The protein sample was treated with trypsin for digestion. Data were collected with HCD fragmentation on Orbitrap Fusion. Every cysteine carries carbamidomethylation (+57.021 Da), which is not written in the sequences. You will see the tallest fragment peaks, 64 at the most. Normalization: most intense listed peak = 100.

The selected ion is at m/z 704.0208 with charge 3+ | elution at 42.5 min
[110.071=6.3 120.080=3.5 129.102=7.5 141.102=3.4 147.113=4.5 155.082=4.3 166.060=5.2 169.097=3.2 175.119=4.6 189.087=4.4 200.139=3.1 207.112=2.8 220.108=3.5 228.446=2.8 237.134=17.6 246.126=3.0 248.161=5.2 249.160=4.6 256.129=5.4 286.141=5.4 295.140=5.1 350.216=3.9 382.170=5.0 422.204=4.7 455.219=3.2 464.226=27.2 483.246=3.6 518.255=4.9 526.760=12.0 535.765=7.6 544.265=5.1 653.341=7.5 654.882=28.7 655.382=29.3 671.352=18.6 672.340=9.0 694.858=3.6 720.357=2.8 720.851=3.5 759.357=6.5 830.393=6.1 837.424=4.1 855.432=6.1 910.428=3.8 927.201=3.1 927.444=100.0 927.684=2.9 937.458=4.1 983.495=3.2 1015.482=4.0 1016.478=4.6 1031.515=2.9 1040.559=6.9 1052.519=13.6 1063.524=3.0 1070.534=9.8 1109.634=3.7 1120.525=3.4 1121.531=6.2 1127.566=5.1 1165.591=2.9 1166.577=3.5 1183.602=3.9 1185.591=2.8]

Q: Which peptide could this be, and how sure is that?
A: VHLSFSPSQSLPASQTHMR 0.99

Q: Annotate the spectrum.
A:
* 927.444 = y8+
* 464.226 = y8++
* 671.352 = b6+
* 237.134 = b2+
* 1052.519 = b10-H2O+
* 526.760 = b10-H2O++
* 1070.534 = b10+
* 535.765 = b10++
* 653.341 = b6-H2O+
* 759.357 = y6+
* 110.071 = imm(H)
* 855.432 = b8+
* 830.393 = y7+
* 256.129 = int. PAS
* 1127.566 = y10+
* 544.265 = y4+
* 175.119 = y1+
* 937.458 = y17++
* 837.424 = b8-H2O+
* 350.216 = b3+
* 1183.602 = b11+
* 910.428 = y8-NH3+
* 483.246 = b9-H2O++
* 1166.577 = b11-NH3+
* 120.080 = imm(F)
* 141.102 = int. PA-CO
* 169.097 = int. PA
* 455.219 = y8-H2O++
* 983.495 = b9+
* 1165.591 = b11-H2O+
* 720.357 = y13++

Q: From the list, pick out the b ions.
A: b2, b3, b6, b8, b9, b10 and b11.

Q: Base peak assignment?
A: That peak, m/z 927.444, is y8+: the last 8 residues (PASQTHMR), charge 1+.

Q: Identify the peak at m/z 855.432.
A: m/z 855.432, ion b8+, the first 8 residues (VHLSFSPS), charge 1+.